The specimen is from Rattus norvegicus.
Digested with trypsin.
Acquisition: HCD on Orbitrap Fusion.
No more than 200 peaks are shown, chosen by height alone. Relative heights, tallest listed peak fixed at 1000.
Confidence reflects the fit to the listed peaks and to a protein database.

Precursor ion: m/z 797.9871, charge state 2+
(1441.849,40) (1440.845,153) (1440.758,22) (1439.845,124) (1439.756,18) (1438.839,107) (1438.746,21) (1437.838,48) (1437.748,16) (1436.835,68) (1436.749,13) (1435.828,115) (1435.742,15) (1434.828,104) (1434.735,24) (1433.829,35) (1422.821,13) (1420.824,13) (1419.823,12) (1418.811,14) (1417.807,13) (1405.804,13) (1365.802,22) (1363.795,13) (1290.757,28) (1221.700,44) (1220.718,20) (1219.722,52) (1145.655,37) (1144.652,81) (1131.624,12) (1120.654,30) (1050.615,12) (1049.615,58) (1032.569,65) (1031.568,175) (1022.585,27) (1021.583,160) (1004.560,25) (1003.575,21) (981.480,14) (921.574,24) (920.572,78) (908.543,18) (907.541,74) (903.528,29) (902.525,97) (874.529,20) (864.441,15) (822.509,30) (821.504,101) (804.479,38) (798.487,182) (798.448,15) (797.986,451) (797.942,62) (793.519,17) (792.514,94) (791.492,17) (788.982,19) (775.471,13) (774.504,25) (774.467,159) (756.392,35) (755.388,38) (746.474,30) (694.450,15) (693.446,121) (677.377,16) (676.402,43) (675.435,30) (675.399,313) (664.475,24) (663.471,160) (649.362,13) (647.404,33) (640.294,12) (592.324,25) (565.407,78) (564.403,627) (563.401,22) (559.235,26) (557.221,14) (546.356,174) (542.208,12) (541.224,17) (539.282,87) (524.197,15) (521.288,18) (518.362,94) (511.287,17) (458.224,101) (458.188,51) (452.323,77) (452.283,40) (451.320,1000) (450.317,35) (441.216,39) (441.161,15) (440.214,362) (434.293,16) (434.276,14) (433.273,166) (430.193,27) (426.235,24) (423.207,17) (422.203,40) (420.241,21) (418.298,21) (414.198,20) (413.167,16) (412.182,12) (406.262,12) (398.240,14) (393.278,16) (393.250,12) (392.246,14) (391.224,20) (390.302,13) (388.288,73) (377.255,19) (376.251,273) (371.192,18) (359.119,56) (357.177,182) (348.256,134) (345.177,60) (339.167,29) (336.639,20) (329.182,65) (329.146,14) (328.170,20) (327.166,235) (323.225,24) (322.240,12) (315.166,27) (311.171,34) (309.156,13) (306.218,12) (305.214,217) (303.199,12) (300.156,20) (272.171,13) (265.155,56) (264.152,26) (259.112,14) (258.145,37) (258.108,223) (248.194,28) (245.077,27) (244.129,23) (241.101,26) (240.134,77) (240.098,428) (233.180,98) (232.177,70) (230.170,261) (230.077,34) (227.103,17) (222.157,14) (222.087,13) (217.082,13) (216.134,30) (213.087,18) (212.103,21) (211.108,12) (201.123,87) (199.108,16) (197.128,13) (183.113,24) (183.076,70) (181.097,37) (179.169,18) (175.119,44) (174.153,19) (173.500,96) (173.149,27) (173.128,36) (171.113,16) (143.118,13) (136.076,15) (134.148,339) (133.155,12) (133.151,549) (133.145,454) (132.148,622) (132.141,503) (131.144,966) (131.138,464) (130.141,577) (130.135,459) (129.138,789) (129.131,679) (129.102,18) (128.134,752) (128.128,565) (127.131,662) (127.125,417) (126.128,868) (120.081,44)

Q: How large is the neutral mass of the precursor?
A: 1593.960 Da, found by subtracting 1.00728 from the m/z and multiplying the difference by 2.

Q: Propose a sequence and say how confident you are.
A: {"(tmtpro)-AGIEVQEIK(tmtpro)": "near certain"}

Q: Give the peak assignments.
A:
451.320	y1+
564.403	y2+
693.446	y3+
821.504	y4+
920.572	y5+
1049.615	y6+
1219.722	y8+
376.251	b1+
433.273	b2+
546.356	b3+
675.399	b4+
774.467	b5+
902.525	b6+
1031.568	b7+
1144.652	b8+
434.293	y1-NH3+
675.435	y3-H2O+
804.479	y4-NH3+
348.256	a1+
518.362	a3+
647.404	a4+
746.474	a5+
874.529	a6+
1003.575	a7+
788.982	parent-H2O++
797.986	parent++
143.118	int. GI-CO
171.113	int. GI
240.098	int. QE-H2O
258.108	int. QE
300.156	int. GIE
339.167	int. EVQ-H2O
357.177	int. EVQ
371.192	int. QEI
305.214	intact tag
126.128	tag reporter
127.125	tag reporter
127.131	tag reporter
128.128	tag reporter
128.134	tag reporter
129.131	tag reporter
129.138	tag reporter
130.135	tag reporter
130.141	tag reporter
131.138	tag reporter
131.144	tag reporter
132.141	tag reporter
132.148	tag reporter
133.145	tag reporter
133.151	tag reporter
133.155	tag reporter
134.148	tag reporter
241.101	int. QE-H2O iso1
259.112	int. QE iso1
306.218	intact tag iso1
377.255	b1+ iso1
434.276	b2+ iso1
452.323	y1+ iso1
565.407	y2+ iso1
676.402	b4+ iso1
694.450	y3+ iso1
775.471	b5+ iso1
798.487	parent++ iso1
822.509	y4+ iso1
903.528	b6+ iso1
921.574	y5+ iso1
1032.569	b7+ iso1
1050.615	y6+ iso1
1145.655	b8+ iso1
1220.718	y8+ iso1

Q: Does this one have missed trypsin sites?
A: There are none.

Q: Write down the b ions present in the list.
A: b1, b2, b3, b4, b5, b6, b7 and b8.